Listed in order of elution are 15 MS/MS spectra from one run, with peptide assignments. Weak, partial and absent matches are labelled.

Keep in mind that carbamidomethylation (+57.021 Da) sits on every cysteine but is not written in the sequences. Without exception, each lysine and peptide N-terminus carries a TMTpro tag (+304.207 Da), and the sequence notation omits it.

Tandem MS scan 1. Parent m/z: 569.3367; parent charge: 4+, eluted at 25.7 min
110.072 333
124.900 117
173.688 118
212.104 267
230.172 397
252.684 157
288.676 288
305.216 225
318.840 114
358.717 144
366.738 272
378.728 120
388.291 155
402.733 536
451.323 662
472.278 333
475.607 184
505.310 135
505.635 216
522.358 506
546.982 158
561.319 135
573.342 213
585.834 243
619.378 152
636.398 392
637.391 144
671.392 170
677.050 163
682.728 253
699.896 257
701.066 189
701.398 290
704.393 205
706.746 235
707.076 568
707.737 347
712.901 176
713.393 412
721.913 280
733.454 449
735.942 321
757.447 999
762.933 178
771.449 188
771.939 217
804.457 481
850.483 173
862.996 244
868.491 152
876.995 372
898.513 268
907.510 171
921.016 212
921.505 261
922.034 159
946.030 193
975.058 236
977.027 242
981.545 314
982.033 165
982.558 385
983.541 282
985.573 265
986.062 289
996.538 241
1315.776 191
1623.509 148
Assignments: 451.323 (y(1)+), 522.358 (y(2)+), 636.398 (y(3)+), 733.454 (y(4)+), 735.942 (y(11)++), 907.510 (y(14)++), 288.676 (b(2)++), 804.457 (b(4)+), 402.733 (b(4)++), 671.392 (b(9)++), 721.913 (b(10)++), 771.449 (b(11)++), 546.982 (b(12)+++), 876.995 (b(13)++), 619.378 (y(3)-NH3+), 358.717 (y(4)-NH3++), 898.513 (y(14)-H2O++), 585.834 (b(7)-NH3++), 712.901 (b(10)-H2O++), 713.393 (b(10)-NH3++), 762.933 (b(11)-NH3++), 868.491 (b(13)-NH3++), 305.216 (cleaved tag)
What it could be:
#1 RDLDINRPGTVPNAK | confident
Mods: only the fixed ones; Elemental formula: C86[13C]14H170N26[15N]4O29; Matched intensity: 38%; Cleavages seen: 9 of 14

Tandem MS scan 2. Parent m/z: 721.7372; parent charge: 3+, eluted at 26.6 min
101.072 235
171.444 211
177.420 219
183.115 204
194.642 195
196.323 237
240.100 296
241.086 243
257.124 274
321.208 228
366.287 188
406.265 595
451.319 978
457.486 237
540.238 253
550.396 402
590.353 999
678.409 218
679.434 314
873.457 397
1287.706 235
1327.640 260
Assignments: 451.319 (y(1)+), 550.396 (y(2)+), 679.434 (y(3)+), 406.265 (b(1)+), 590.353 (b(3)+), 873.457 (b(6)+), 257.124 (int QQ), 101.072 (imm. Q)
What it could be:
#1 TPSPGEQQQVQEVK | fairly confident
Mods: only the fixed ones; Elemental formula: C81[13C]14H157N21[15N]4O31; Matched intensity: 57%; Cleavages seen: 6 of 13

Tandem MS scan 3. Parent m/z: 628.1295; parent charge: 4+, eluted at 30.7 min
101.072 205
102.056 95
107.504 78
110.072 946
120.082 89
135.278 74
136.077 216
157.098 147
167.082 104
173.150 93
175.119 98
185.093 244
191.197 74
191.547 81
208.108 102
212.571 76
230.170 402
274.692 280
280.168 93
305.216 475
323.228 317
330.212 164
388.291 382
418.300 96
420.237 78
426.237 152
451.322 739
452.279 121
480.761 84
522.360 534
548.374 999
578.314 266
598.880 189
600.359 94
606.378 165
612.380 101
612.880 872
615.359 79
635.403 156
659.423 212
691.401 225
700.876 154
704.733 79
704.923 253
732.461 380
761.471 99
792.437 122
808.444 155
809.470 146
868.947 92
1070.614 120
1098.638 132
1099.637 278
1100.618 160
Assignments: 451.322 (y(1)+), 548.374 (y(2)+), 274.692 (y(2)++), 635.403 (y(3)+), 732.461 (y(4)+), 578.314 (b(3)+), 691.401 (b(4)+), 612.880 (b(6)++), 704.923 (b(8)++), 761.471 (b(9)++), 426.237 (int PSLQ), 101.072 (imm. Q), 102.056 (imm. E), 305.216 (cleaved tag)
What it could be:
#1 SEGITKPSLQQPSPK | confident
Mods: only the fixed ones; Elemental formula: C93[13C]21H192N22[15N]6O33; Matched intensity: 43%; Cleavages seen: 9 of 14

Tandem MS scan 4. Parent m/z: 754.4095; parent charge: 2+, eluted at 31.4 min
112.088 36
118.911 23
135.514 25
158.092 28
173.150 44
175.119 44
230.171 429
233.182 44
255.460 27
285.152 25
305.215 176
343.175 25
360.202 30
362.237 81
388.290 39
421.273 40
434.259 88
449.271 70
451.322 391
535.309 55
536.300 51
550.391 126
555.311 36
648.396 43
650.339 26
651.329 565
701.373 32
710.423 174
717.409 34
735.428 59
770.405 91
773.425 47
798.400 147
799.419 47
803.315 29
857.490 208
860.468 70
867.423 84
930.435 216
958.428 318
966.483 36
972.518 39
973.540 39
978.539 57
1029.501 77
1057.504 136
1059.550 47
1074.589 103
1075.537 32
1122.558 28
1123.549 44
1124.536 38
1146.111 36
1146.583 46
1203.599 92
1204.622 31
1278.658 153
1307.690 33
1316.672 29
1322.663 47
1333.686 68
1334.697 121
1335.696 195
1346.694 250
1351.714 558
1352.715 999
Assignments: 451.322 (y(1)+), 550.391 (y(2)+), 710.423 (y(3)+), 857.490 (y(4)+), 972.518 (y(5)+), 1059.550 (y(6)+), 1146.583 (y(7)+), 362.237 (b(1)+), 449.271 (b(2)+), 536.300 (b(3)+), 651.329 (b(4)+), 798.400 (b(5)+), 958.428 (b(6)+), 1057.504 (b(7)+), 421.273 (a(2)+), 770.405 (a(5)+), 930.435 (a(6)+), 1029.501 (a(7)+), 305.215 (cleaved tag)
What it could be:
#1 GSSDFCVK | confident
Mods: only the fixed ones; Elemental formula: C53[13C]14H108N12[15N]4O20S; Matched intensity: 40%; Cleavages seen: 7 of 7
Likely co-fragmented peptide: ETLSVGSVAAGGR [z=2] - 175.119 (y(1)+), 360.202 (y(4)+), 535.309 (b(2)+), 648.396 (b(3)+), 735.428 (b(4)+), 773.425 (y(9)+), 973.540 (y(11)+), 1074.589 (y(12)+)

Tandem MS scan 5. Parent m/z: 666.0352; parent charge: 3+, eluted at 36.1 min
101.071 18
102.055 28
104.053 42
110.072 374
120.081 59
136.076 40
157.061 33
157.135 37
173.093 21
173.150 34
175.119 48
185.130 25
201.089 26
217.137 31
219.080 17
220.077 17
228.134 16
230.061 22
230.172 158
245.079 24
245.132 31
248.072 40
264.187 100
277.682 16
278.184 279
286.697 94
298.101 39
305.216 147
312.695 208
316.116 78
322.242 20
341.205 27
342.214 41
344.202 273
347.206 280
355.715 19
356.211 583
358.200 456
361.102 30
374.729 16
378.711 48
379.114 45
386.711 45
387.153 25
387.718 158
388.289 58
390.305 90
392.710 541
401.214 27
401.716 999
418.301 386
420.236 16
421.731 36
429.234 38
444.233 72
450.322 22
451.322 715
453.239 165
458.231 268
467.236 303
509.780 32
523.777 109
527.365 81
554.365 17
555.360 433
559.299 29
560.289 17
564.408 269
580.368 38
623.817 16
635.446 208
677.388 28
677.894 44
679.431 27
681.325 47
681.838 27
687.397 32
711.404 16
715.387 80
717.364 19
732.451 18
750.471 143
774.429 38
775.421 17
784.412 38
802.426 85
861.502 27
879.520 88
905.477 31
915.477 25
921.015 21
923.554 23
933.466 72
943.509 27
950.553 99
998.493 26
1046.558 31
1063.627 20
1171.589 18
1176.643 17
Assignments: 451.322 (y(1)+), 564.408 (y(2)+), 635.446 (y(3)+), 750.471 (y(4)+), 879.520 (y(5)+), 950.553 (y(6)+), 418.301 (b(1)+), 555.360 (b(2)+), 278.184 (b(2)++), 715.387 (b(3)+), 358.200 (b(3)++), 802.426 (b(4)+), 401.716 (b(4)++), 933.466 (b(5)+), 467.236 (b(5)++), 1046.558 (b(6)+), 523.777 (b(6)++), 559.299 (b(7)++), 623.817 (b(8)++), 861.502 (y(5)-H2O+), 784.412 (b(4)-H2O+), 392.710 (b(4)-H2O++), 458.231 (b(5)-H2O++), 390.305 (a(1)+), 527.365 (a(2)+), 687.397 (a(3)+), 774.429 (a(4)+), 905.477 (a(5)+), 157.135 (int LA-CO), 173.093 (int AE-CO), 185.130 (int LA), 201.089 (int AE), 217.137 (int ML-CO), 219.080 (int SM), 220.077 (int CS-CO), 230.061 (int CS-H2O), 245.079 (int ED), 245.132 (int ML), 248.072 (int CS), 298.101 (int HC), 316.116 (int AED), 361.102 (int CSM-H2O), 379.114 (int CSM), 387.153 (int AEDA), 102.055 (imm. E), 104.053 (imm. M), 110.072 (imm. H), 305.216 (cleaved tag)
What it could be:
#1 LHCSMLAEDAIK | confident
Mods: only the fixed ones; Elemental formula: C74[13C]14H148N18[15N]4O25S2; Matched intensity: 68%; Cleavages seen: 11 of 11

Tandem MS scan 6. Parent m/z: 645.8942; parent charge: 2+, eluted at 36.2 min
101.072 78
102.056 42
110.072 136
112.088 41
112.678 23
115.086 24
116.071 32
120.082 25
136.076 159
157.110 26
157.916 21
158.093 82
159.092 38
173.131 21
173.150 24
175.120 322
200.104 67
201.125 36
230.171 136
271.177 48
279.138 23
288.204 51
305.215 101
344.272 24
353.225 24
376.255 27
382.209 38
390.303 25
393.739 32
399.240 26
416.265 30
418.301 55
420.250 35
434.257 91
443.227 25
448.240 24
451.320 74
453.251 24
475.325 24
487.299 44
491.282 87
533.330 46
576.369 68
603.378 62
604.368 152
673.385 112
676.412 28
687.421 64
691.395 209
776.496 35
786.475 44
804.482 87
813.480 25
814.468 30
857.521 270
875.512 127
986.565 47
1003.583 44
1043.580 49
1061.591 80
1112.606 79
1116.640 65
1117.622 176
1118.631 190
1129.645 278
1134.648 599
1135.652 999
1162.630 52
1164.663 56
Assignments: 175.120 (y(1)+), 288.204 (y(2)+), 416.265 (y(3)+), 487.299 (y(4)+), 687.421 (y(6)+), 857.521 (y(8)+), 434.257 (b(1)+), 491.282 (b(2)+), 604.368 (b(3)+), 691.395 (b(4)+), 804.482 (b(5)+), 875.512 (b(6)+), 1003.583 (b(7)+), 1116.640 (b(8)+), 157.110 (y(1)-H2O+), 158.093 (y(1)-NH3+), 271.177 (y(2)-NH3+), 399.240 (y(3)-NH3+), 673.385 (b(4)-H2O+), 786.475 (b(5)-H2O+), 986.565 (b(7)-NH3+), 576.369 (a(3)+), 101.072 (imm. Q), 102.056 (imm. E), 112.088 (imm. R-NH3), 305.215 (cleaved tag)
What it could be:
#1 EGISIAQIR | confident
Mods: only the fixed ones; Elemental formula: C50[13C]7H100N14[15N]2O17; Matched intensity: 37%; Cleavages seen: 8 of 8

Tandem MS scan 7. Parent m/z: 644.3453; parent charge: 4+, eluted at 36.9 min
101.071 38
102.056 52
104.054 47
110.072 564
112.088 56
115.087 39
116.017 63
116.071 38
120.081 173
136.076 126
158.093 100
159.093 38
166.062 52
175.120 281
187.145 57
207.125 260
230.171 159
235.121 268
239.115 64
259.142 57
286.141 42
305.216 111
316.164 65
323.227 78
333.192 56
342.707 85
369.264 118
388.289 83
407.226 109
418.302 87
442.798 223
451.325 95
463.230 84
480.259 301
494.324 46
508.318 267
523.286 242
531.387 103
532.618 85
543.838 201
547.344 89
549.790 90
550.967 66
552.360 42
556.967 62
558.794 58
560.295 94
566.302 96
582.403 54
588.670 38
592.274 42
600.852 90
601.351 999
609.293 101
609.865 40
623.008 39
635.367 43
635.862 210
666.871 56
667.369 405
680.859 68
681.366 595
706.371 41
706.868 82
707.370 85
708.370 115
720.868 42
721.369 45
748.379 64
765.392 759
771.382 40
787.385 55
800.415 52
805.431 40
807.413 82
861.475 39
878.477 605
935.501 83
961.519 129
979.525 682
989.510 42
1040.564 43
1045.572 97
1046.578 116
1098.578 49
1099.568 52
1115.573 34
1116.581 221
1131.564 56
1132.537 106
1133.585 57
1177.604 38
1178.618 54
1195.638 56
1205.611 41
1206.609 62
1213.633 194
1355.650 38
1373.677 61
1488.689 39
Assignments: 175.120 (y(1)+), 333.192 (y(3)+), 480.259 (y(4)+), 708.370 (y(6)+), 765.392 (y(7)+), 878.477 (y(8)+), 979.525 (y(9)+), 1116.581 (y(10)+), 558.794 (y(10)++), 1213.633 (y(11)+), 1373.677 (y(12)+), 1488.689 (y(13)+), 369.264 (b(1)++), 442.798 (b(2)++), 508.318 (b(3)++), 543.838 (b(4)++), 601.351 (b(5)++), 681.366 (b(6)++), 532.618 (b(8)+++), 566.302 (b(9)+++), 623.008 (b(11)+++), 158.093 (y(1)-NH3+), 259.142 (y(2)-NH3+), 316.164 (y(3)-NH3+), 463.230 (y(4)-NH3+), 592.274 (y(5)-NH3+), 961.519 (y(9)-H2O+), 1098.578 (y(10)-H2O+), 1099.568 (y(10)-NH3+), 549.790 (y(10)-H2O++), 1195.638 (y(11)-H2O+), 1355.650 (y(12)-H2O+), 207.125 (int PH-CO), 235.121 (int PH), 239.115 (int HT), 286.141 (int GVE), 102.056 (imm. E), 104.054 (imm. M), 110.072 (imm. H), 112.088 (imm. R-NH3), 120.081 (imm. F), 305.216 (cleaved tag)
What it could be:
#1 KFMADCPHTIGVEFGTR | confident
Mods: only the fixed ones; Elemental formula: C102[13C]14H182N26[15N]4O31S2; Matched intensity: 65%; Cleavages seen: 14 of 16

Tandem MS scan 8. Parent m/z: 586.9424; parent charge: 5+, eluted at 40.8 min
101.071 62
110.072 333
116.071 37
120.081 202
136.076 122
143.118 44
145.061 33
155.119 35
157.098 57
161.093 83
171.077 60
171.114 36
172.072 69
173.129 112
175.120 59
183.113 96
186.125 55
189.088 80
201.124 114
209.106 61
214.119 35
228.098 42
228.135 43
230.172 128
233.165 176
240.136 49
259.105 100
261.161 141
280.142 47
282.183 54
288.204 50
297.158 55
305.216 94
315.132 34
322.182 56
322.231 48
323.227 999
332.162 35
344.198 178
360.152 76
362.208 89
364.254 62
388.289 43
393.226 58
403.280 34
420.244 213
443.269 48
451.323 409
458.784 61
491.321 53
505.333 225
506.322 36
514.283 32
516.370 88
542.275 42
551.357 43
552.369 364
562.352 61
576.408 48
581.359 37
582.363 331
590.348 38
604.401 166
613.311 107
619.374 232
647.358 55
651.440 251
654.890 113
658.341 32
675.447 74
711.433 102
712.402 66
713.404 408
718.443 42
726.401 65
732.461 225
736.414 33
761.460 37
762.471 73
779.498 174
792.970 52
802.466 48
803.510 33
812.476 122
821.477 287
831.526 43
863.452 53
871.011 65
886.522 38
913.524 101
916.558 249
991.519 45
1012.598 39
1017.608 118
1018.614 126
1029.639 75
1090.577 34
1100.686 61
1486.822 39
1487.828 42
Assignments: 451.323 (y(1)+), 552.369 (y(2)+), 651.440 (y(3)+), 779.498 (y(4)+), 916.558 (y(5)+), 458.784 (y(5)++), 1029.639 (y(6)+), 1100.686 (y(7)+), 619.374 (y(8)++), 654.890 (y(9)++), 711.433 (y(10)++), 792.970 (y(11)++), 821.477 (y(12)++), 871.011 (y(13)++), 505.333 (b(2)+), 604.401 (b(3)+), 732.461 (b(5)+), 831.526 (b(6)+), 762.471 (y(4)-NH3+), 506.322 (y(6)-H2O++), 812.476 (y(12)-H2O++), 576.408 (a(3)+), 228.135 (int VAG), 259.105 (int SGN), 280.142 (int AHA), 360.152 (int TSGN), 393.226 (int LAHA), 101.071 (imm. Q), 110.072 (imm. H), 136.076 (imm. Y), 305.216 (cleaved tag)
What it could be:
#1 ISVAGVTSGNVGYLAHAIHQVTK | confident
Mods: only the fixed ones; Elemental formula: C119[13C]14H218N32[15N]4O37; Matched intensity: 41%; Cleavages seen: 17 of 22

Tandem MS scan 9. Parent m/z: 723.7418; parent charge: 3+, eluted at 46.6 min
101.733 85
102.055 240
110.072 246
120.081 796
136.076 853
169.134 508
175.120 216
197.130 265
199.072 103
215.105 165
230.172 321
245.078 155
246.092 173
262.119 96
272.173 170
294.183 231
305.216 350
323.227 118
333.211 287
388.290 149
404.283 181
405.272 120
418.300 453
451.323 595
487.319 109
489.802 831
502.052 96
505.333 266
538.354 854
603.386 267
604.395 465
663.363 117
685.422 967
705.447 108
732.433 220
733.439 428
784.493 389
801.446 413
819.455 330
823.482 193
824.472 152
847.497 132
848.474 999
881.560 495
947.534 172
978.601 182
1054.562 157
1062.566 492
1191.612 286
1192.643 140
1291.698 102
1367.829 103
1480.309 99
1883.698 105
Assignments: 451.323 (y(1)+), 538.354 (y(2)+), 685.422 (y(3)+), 784.493 (y(4)+), 978.601 (y(6)+), 489.802 (y(6)++), 418.300 (b(1)+), 505.333 (b(2)+), 604.395 (b(3)+), 733.439 (b(4)+), 848.474 (b(5)+), 947.534 (b(6)+), 1062.566 (b(7)+), 1191.612 (b(8)+), 487.319 (b(2)-H2O+), 705.447 (a(4)+), 169.134 (int PV-CO), 197.130 (int PV), 215.105 (int DV), 245.078 (int ED), 294.183 (int PPV), 102.055 (imm. E), 120.081 (imm. F), 305.216 (cleaved tag)
What it could be:
#1 ISVEDVDEPPVFSK | confident
Mods: only the fixed ones; Elemental formula: C86[13C]14H159N17[15N]4O31; Matched intensity: 62%; Cleavages seen: 12 of 13

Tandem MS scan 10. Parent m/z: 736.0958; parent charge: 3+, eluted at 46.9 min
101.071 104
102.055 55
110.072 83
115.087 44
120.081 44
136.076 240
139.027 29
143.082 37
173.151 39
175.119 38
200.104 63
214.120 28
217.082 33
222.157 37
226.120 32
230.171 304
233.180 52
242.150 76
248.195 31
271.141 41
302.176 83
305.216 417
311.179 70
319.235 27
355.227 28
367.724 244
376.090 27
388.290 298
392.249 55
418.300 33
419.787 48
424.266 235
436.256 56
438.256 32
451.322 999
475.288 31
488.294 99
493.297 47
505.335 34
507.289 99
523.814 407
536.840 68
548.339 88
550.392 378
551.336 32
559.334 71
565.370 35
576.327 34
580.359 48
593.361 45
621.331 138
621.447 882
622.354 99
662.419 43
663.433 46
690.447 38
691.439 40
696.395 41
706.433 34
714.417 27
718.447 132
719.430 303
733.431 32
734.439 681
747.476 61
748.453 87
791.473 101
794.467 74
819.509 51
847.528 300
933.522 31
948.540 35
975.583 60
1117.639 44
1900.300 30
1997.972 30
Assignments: 451.322 (y(1)+), 975.583 (y(6)+), 488.294 (y(6)++), 523.814 (y(7)++), 734.439 (b(3)+), 367.724 (b(3)++), 847.528 (b(4)+), 424.266 (b(4)++), 714.417 (b(10)++), 505.335 (y(2)-NH3+), 706.433 (a(3)+), 305.216 (cleaved tag)
What it could be:
#1 CLRLDPTAPVWAAK | leaning

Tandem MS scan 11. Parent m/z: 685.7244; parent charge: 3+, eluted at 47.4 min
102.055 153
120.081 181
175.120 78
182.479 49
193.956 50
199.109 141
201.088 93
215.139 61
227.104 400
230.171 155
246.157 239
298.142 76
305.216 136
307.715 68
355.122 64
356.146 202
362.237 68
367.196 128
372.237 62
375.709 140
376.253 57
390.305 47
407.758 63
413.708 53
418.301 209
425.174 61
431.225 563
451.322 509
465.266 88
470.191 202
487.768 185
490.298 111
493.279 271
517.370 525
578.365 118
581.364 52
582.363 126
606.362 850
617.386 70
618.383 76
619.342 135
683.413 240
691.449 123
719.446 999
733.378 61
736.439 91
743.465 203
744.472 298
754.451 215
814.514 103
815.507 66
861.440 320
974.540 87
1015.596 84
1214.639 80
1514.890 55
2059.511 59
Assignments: 451.322 (y(1)+), 582.363 (y(2)+), 683.413 (y(3)+), 754.451 (y(4)+), 362.237 (b(1)+), 493.279 (b(2)+), 606.362 (b(3)+), 719.446 (b(4)+), 736.439 (y(4)-H2O+), 578.365 (a(3)+), 691.449 (a(4)+), 356.146 (int PEE), 470.191 (int PEEN), 102.055 (imm. E), 305.216 (cleaved tag)
What it could be:
#1 GMLIPEENIATMK | confident
Mods: only the fixed ones; Elemental formula: C78[13C]14H157N17[15N]4O26S2; Matched intensity: 43%; Cleavages seen: 8 of 12

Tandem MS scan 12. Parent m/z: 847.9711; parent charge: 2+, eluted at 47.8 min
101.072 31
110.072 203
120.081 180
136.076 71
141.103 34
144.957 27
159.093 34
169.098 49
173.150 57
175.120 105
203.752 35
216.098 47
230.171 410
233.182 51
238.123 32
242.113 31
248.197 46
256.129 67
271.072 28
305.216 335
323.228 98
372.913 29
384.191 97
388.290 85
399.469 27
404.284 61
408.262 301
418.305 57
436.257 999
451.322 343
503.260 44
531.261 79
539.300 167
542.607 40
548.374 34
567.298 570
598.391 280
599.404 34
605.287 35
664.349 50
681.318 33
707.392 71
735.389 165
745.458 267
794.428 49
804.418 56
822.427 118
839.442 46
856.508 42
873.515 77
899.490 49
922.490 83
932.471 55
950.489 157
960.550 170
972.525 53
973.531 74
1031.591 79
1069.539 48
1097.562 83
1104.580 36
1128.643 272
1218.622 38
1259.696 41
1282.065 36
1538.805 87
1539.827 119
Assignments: 451.322 (y(1)+), 598.391 (y(2)+), 745.458 (y(3)+), 873.515 (y(4)+), 960.550 (y(5)+), 1031.591 (y(6)+), 1128.643 (y(7)+), 1259.696 (y(8)+), 436.257 (b(1)+), 567.298 (b(2)+), 664.349 (b(3)+), 735.389 (b(4)+), 822.427 (b(5)+), 950.489 (b(6)+), 1097.562 (b(7)+), 804.418 (b(5)-H2O+), 932.471 (b(6)-H2O+), 408.262 (a(1)+), 539.300 (a(2)+), 707.392 (a(4)+), 794.428 (a(5)+), 922.490 (a(6)+), 141.103 (int PA-CO), 169.098 (int PA), 216.098 (int SQ), 256.129 (int PAS), 384.191 (int PASQ), 531.261 (int PASQF), 101.072 (imm. Q), 120.081 (imm. F), 305.216 (cleaved tag)
What it could be:
#1 MMPASQFFK | confident
Mods: only the fixed ones; Elemental formula: C66[13C]14H125N13[15N]4O18S2; Matched intensity: 70%; Cleavages seen: 8 of 8

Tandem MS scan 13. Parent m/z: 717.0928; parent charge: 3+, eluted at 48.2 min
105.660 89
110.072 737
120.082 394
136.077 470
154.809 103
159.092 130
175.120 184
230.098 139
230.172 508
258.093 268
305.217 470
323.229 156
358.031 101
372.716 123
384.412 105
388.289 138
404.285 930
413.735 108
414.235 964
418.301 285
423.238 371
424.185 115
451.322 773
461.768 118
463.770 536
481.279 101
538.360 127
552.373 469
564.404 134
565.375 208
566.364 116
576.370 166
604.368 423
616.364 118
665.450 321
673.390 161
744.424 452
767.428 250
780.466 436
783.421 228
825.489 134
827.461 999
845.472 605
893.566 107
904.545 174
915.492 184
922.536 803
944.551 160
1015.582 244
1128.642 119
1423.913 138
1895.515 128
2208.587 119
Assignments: 451.322 (y(1)+), 552.373 (y(2)+), 665.450 (y(3)+), 825.489 (y(4)+), 922.536 (y(5)+), 461.768 (y(5)++), 404.285 (b(1)+), 616.364 (b(3)+), 673.390 (b(4)+), 744.424 (b(5)+), 845.472 (b(6)+), 944.551 (b(7)+), 1015.582 (b(8)+), 1128.642 (b(9)+), 827.461 (b(6)-H2O+), 230.098 (int PC-CO), 258.093 (int PC), 305.217 (cleaved tag)
What it could be:
#1 VPDGATVALVPCLTK | confident
Mods: only the fixed ones; Elemental formula: C84[13C]14H167N19[15N]4O27S; Matched intensity: 46%; Cleavages seen: 13 of 14

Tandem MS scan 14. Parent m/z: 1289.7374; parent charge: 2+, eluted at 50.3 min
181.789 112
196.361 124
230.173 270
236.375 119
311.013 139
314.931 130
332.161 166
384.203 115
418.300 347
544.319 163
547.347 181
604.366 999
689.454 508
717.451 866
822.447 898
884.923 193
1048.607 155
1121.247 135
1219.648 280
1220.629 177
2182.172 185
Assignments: 822.447 (y(4)+), 1219.648 (y(8)+), 418.300 (b(1)+), 547.347 (b(2)+), 604.366 (b(3)+), 717.451 (b(4)+), 1048.607 (b(7)+), 689.454 (a(4)+), 332.161 (int PAY), 544.319 (int PAYIV)
What it could be:
#1 LEGIPAYIVVPQTAPNCK | fairly confident
Mods: only the fixed ones; Elemental formula: C105[13C]14H194N24[15N]4O32S; Matched intensity: 73%; Cleavages seen: 7 of 17

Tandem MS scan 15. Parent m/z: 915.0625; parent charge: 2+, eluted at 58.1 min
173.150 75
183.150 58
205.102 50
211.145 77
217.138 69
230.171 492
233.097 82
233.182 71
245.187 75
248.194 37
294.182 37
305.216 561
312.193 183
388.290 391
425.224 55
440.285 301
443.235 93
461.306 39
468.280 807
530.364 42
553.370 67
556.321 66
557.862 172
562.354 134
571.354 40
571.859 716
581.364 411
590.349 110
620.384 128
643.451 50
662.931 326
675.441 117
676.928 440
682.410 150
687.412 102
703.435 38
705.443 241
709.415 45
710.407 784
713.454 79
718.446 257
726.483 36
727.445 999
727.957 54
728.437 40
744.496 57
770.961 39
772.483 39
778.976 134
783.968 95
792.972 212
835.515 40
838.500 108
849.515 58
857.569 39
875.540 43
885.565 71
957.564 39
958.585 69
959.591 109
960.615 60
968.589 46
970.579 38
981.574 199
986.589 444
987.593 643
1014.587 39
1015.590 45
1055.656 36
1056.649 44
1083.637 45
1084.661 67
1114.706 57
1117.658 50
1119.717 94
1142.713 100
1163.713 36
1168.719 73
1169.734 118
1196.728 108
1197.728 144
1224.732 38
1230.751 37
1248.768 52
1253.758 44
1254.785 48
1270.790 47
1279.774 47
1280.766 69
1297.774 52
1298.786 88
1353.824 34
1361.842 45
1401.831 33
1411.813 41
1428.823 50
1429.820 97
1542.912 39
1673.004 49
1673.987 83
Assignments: 245.187 (y(2)+), 687.412 (y(6)+), 1119.717 (y(7)+), 1248.768 (y(8)+), 1361.842 (y(9)+), 468.280 (b(1)+), 581.364 (b(2)+), 710.407 (b(3)+), 1142.713 (b(4)+), 620.384 (b(5)++), 676.928 (b(6)++), 727.445 (b(7)++), 792.972 (b(8)++), 849.515 (b(9)++), 1230.751 (y(8)-H2O+), 718.446 (b(7)-H2O++), 783.968 (b(8)-H2O++), 440.285 (a(1)+), 553.370 (a(2)+), 682.410 (a(3)+), 294.182 (int PIT-H2O), 312.193 (int PIT), 443.235 (int PITM), 556.321 (int PITML), 643.451 (int KPI), 675.441 (int LEK), 744.496 (int KPIT), 305.216 (cleaved tag)
What it could be:
#1 YLEKPITMLL | confident
Mods: only the fixed ones; Elemental formula: C74[13C]14H147N13[15N]4O21S; Matched intensity: 46%; Cleavages seen: 9 of 9

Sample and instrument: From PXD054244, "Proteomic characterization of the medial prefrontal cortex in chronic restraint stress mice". Sampled organism(s): Mus musculus. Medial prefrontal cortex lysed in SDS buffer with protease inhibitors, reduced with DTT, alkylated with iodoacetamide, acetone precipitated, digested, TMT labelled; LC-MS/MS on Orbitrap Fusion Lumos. Sample conditions: material: medial prefrontal cortex. The digesting enzyme was trypsin. For these measurements the instrument was Orbitrap Fusion Lumos.